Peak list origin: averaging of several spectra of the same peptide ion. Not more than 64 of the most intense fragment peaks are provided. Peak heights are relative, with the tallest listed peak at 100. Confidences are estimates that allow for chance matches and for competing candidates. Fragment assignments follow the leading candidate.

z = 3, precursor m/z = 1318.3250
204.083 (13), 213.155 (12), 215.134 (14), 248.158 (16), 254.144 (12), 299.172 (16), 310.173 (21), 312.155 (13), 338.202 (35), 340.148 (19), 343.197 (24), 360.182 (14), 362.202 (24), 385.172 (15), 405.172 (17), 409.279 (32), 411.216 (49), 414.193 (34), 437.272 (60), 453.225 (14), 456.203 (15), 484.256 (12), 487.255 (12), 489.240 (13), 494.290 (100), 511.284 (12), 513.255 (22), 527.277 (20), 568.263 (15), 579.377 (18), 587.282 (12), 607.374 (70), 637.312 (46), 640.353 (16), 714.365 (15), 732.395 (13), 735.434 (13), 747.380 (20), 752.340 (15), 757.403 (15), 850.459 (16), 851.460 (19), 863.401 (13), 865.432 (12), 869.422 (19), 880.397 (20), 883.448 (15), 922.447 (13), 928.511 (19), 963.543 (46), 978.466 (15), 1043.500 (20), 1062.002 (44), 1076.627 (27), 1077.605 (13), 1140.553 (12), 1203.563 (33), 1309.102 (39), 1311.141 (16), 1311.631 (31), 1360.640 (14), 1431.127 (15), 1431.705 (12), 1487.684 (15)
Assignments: 310.173 (y2) | 637.312 (y5) | 752.340 (y6) | 880.397 (y7) | 1140.553 (y9) | 863.401 (y14 2+) | 1062.002 (y18 2+) | 1203.563 (y21 2+) | 1309.102 (y23 2+) | 338.202 (b3-NH3) | 437.272 (b4-NH3) | 494.290 (b5-NH3) | 607.374 (b6-NH3) | 735.434 (b7-NH3) | 850.459 (b8-NH3) | 963.543 (b9-NH3) | 1076.627 (b10-NH3) | 213.155 (int LV) | 299.172 (int GIQ) | 414.193 (int GIQD)
Likeliest peptide: QILVGIQDLLDQPNPADPAQTDGYHLFIQDPTEYK (prob. 0.90)
Modified residues: none
Monoisotopic mass: 3951.9531 Da
Order taken from the database: Q1-Q12, P13-N14, P15-D17, P18-T21, D22-L26, F27-I28, P31-E33, Y34-K35

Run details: The sample originates from Zea mays. Fragmentation was carried out by CID.